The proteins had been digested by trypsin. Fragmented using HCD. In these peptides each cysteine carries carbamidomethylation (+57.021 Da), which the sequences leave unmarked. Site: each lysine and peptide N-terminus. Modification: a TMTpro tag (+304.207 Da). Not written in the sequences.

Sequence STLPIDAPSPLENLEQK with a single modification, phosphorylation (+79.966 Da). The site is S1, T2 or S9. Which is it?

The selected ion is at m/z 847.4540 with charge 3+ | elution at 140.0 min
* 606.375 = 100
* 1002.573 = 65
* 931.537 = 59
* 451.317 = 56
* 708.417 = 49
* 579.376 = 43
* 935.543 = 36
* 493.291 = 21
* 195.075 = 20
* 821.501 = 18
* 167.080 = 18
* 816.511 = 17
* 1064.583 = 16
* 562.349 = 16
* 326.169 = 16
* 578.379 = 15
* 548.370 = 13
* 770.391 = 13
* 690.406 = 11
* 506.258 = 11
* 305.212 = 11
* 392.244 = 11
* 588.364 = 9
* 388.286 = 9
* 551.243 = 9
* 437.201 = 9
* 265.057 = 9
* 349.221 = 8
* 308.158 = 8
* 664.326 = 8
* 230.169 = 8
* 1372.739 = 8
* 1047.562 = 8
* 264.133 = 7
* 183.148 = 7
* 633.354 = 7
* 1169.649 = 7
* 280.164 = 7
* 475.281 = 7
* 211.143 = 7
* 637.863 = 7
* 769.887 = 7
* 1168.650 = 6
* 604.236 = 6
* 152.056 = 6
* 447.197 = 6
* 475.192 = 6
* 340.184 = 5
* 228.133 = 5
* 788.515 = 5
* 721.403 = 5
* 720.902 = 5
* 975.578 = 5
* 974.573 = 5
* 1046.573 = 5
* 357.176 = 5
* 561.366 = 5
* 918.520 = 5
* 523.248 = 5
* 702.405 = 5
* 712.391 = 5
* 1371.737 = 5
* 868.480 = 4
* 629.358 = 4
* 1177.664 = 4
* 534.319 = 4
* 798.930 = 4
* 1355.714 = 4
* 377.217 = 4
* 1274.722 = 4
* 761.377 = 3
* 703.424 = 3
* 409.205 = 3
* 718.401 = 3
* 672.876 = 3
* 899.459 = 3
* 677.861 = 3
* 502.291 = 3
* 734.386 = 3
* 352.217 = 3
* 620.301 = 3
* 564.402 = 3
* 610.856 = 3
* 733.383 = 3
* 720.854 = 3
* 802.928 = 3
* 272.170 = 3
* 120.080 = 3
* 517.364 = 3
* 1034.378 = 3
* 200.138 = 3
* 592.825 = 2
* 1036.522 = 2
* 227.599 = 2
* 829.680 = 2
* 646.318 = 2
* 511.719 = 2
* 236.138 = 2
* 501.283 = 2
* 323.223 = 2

Evidence: b3 at 606.375, b6 at 931.537 and b7 at 1002.573. Fits S9. Does not fit T2. A fit to b3 at 606.375, b6 at 931.537 and b7 at 1002.573 is obtained with S9 and not with S1. The modified residue is S9: STLPIDAPS[Phospho]PLENLEQK.

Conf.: very strong, 99%
Fragment assignments:
ion	m/z
int(LP-28)	183.15
int(NL-28)	200.14
int(LP)	211.14
int(NL)	228.13
int(PS[Phospho])	265.06
tag ion	305.21
int(PID)	326.17
int(PLE)	340.18
int(LEN)	357.18
b1	392.24
y1	451.32
int(PS[Phospho]PL)	475.19
b2-18	475.28
b2	493.29
y2-18	561.37
y2-17	562.35
a3	578.38
y2	579.38
b3-18	588.36
int(PS[Phospho]PLE)	604.24
b3	606.38
y8(2+)	637.86
y3-18	690.41
b4	703.42
y3	708.42
y10-98(2+)	720.90
y10-98(2+) 13C	721.40
y10-17(2+)	761.38
y10(2+)	769.89
a5	788.52
b5	816.51
y4	821.50
y5-17	918.52
b6	931.54
y5	935.54
a7	974.57
a7 13C	975.58
b7	1002.57
y6-18	1046.57
y6-17	1047.56
y6	1064.58
b9-98	1168.65
b9-98 13C	1169.65
y7	1177.66
y8	1274.72